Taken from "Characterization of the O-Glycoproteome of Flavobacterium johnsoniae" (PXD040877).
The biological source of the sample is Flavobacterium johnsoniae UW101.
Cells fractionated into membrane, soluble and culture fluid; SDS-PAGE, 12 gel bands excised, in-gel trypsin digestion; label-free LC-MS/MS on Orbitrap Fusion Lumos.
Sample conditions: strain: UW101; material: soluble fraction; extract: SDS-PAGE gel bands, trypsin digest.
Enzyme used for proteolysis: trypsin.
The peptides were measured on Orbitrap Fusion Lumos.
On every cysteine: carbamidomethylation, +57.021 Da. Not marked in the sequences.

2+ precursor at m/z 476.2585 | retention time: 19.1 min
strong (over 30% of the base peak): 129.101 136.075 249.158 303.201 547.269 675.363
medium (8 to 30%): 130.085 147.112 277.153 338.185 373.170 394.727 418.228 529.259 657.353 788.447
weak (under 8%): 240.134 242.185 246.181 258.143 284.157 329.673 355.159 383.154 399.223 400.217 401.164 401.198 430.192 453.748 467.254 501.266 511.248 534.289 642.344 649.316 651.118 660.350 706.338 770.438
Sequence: YLKEN[+0.9840]GVK
Match confidence: firm, 99%
Modified residues: deamidation on N5
Formula: C43H70N10O14
Intensity explained: 97%
Protein match: Thymidylate synthase (thyA, A5FJV8)
Position in protein: 71-78
Organism: Flavobacterium johnsoniae
Measured neutral mass: 950.502 Da
Order not fixed by the main ion series: none
Ion assignments: 147.11 (y1); 246.18 (y2); 303.20 (y3); 418.23 (y4); 547.27 (y5); 675.36 (y6); 338.19 (y6 2+); 788.45 (y7); 394.73 (y7 2+); 277.15 (b2); 534.29 (b4); 649.32 (b5); 706.34 (b6); 129.10 (y1-H2O); 130.09 (y1-NH3); 400.22 (y4-H2O); 401.20 (y4-NH3); 529.26 (y5-H2O); 657.35 (y6-H2O); 329.67 (y6-NH3 2+); 770.44 (y7-H2O); 249.16 (a2); 467.25 (parent-H2O 2+); 240.13 (internal KE-H2O); 242.19 (internal LK); 258.14 (internal KE); 355.16 (internal KEN[+0.9840]-H2O); 373.17 (internal KEN[+0.9840]); 401.16 (internal EN[+0.9840]GV); 430.19 (internal KEN[+0.9840]G); 136.08 (imm(Y))